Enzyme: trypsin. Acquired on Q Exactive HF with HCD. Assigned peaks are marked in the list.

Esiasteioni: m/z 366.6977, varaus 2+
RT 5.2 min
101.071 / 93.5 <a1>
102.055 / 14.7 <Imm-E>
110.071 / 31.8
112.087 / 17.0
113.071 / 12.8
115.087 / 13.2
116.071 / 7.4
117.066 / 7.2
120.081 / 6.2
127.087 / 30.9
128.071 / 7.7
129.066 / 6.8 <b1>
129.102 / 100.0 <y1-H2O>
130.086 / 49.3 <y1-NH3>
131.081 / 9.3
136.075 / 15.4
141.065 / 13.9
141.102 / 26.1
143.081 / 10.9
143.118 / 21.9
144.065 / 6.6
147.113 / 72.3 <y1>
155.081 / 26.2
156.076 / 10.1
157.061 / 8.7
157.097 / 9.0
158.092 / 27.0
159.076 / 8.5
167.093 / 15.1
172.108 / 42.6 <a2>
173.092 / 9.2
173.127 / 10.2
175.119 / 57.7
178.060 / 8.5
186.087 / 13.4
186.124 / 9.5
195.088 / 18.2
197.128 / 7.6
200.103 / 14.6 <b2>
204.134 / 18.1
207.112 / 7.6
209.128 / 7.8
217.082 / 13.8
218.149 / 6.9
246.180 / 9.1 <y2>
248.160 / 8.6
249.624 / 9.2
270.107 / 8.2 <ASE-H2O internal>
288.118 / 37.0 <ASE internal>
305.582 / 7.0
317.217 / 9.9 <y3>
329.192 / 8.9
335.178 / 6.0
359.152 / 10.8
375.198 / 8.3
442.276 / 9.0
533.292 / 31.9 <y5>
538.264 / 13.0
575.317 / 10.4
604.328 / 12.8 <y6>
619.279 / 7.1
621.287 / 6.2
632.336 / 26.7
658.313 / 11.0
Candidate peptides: {"[Carbamidomethyl]-AASEAVK": "80%", "something else": "20%"}
Observed mass: 731.381 Da